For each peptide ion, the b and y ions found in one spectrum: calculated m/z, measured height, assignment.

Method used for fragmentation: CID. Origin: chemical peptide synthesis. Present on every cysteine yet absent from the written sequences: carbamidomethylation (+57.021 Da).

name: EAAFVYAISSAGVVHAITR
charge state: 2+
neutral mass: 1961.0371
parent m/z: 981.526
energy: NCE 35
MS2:
389.251/8.0% (y(3))
419.193/3.0% (b(4))
460.288/9.0% (y(4))
505.791/1.0% (y(10) 2+)
518.261/5.0% (b(5))
549.307/2.0% (y(11) 2+)
597.347/29.0% (y(5))
605.849/3.0% (y(12) 2+)
641.367/2.0% (y(13) 2+)
681.324/7.0% (b(6))
696.415/38.0% (y(6))
722.899/9.0% (y(14) 2+)
751.886/2.0% (b(15) 2+)
752.361/16.0% (b(7))
772.433/9.0% (y(15) 2+)
787.404/3.0% (b(16) 2+)
795.484/17.0% (y(7))
843.946/5.0% (b(17) 2+)
845.967/15.0% (y(16) 2+)
852.505/68.0% (y(8))
865.445/21.0% (b(8))
881.486/14.0% (y(17) 2+)
894.470/4.0% (b(18) 2+)
917.005/11.0% (y(18) 2+)
923.542/29.0% (y(9))
952.477/17.0% (b(9))
1010.574/38.0% (y(10))
1039.510/3.0% (b(10))
1097.606/100.0% (y(11))
1110.547/4.0% (b(11))
1167.568/5.0% (b(12))
1210.690/47.0% (y(12))
1266.636/6.0% (b(13))
1281.727/38.0% (y(13))
1365.705/7.0% (b(14))
1444.791/43.0% (y(14))
1502.764/11.0% (b(15))
1543.859/8.0% (y(15))
1573.801/10.0% (b(16))
1686.885/8.0% (b(17))
1690.927/1.0% (y(16))
1787.933/4.0% (b(18))

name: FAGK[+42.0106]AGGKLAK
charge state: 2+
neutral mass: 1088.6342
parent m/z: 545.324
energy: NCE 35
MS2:
218.150/7.0% (y(2))
219.113/15.0% (b(2))
276.134/4.0% (b(3))
331.234/7.0% (y(3))
380.211/1.0% (b(8) 2+)
407.761/9.0% (y(8) 2+)
436.753/100.0% (b(9) 2+)
446.240/23.0% (b(4))
459.329/5.0% (y(4))
472.272/50.0% (b(10) 2+)
516.350/11.0% (y(5))
517.277/25.0% (b(5))
573.372/51.0% (y(6))
574.298/14.0% (b(6))
631.320/3.0% (b(7))
644.409/89.0% (y(7))
759.415/8.0% (b(8))
814.515/8.0% (y(8))
871.536/41.0% (y(9))
872.499/29.0% (b(9))
942.573/5.0% (y(10))
943.536/37.0% (b(10))

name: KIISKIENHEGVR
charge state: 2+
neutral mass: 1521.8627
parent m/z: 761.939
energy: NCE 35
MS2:
242.186/5.0% (b(2))
274.187/2.0% (y(2))
331.209/18.0% (y(3))
342.244/4.0% (b(6) 2+)
355.270/17.0% (b(3))
356.180/5.0% (y(6) 2+)
420.702/2.0% (y(7) 2+)
442.302/7.0% (b(4))
460.251/5.0% (y(4))
477.244/1.0% (y(8) 2+)
532.317/3.0% (b(9) 2+)
541.291/5.0% (y(9) 2+)
570.397/14.0% (b(5))
584.807/16.0% (y(10) 2+)
597.310/21.0% (y(5))
641.349/100.0% (y(11) 2+)
674.883/6.0% (b(12) 2+)
683.481/23.0% (b(6))
697.891/19.0% (y(12) 2+)
711.353/42.0% (y(6))
812.524/6.0% (b(7))
840.396/53.0% (y(7))
926.567/10.0% (b(8))
953.480/79.0% (y(8))
1063.626/8.0% (b(9))
1081.575/14.0% (y(9))
1168.607/39.0% (y(10))
1192.668/11.0% (b(10))
1249.690/2.0% (b(11))
1281.691/11.0% (y(11))
1348.758/4.0% (b(12))